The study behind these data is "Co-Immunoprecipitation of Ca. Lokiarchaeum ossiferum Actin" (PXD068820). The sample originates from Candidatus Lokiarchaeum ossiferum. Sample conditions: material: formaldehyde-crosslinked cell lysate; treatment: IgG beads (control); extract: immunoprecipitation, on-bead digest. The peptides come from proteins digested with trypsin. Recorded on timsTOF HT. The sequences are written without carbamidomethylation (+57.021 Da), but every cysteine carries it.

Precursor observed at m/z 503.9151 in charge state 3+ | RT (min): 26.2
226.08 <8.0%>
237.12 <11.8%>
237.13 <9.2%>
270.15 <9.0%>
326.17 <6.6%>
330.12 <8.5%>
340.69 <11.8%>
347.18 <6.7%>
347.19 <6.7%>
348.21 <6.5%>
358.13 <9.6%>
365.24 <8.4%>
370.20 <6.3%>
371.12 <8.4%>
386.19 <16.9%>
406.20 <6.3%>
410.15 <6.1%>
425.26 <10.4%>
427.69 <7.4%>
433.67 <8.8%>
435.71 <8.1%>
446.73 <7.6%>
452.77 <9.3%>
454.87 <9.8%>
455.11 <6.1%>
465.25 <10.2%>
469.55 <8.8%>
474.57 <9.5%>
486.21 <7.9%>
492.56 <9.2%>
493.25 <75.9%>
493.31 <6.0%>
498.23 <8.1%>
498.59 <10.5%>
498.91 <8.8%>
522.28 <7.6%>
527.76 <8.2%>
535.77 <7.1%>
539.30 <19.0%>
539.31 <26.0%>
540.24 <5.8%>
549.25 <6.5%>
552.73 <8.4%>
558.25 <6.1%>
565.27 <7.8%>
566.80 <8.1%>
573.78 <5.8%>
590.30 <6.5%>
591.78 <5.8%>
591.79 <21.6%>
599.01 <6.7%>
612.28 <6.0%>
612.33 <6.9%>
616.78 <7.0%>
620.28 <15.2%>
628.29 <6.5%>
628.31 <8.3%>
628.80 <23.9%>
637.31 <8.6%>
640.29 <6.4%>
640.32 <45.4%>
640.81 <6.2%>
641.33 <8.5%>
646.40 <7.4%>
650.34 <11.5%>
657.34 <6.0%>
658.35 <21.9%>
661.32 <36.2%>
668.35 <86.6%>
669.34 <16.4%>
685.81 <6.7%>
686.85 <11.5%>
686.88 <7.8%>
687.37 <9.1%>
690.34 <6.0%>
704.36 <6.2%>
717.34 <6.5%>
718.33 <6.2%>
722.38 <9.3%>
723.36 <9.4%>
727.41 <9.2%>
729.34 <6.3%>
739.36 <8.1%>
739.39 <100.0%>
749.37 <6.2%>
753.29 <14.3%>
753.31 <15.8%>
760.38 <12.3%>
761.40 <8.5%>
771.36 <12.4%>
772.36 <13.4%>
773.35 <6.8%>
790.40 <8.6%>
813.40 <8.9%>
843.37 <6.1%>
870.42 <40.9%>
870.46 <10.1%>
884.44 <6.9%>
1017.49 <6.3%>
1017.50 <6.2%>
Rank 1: HVQQFMAENHLR
Conf.: 0.99
Close rivals: none found
Mods: none
Chemical formula: C65H100N22O18S
Error: -4.8 ppm
Bond coverage: 8 of 11
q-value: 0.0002
Protein: Isocitrate dehydrogenase (NADP(+)) (NEF87_000071, A0ABY6HMJ4)
Position in protein: 593-604
Neutral mass: 1508.723 Da
Residues whose order the peaks leave open: H10-R12
Fragment annotation:
* 237.13 = b_2
* 270.15 = y_4^2+
* 326.17 = y_5-17^2+
* 347.18 = b_3-18
* 370.20 = y_6^2+
* 386.19 = b_6^2+
* 425.26 = y_3
* 435.71 = y_7^2+
* 493.25 = b_4
* 522.28 = y_4-17
* 539.30 = y_4
* 612.33 = a_5
* 628.31 = y_10-18^2+
* 628.80 = y_10-17^2+
* 637.31 = y_10^2+
* 640.32 = b_5
* 650.34 = y_5-18
* 668.35 = y_5
* 686.85 = y_11^2+
* 739.39 = y_6
* 771.36 = b_6
* 870.42 = y_7
* 1017.50 = y_8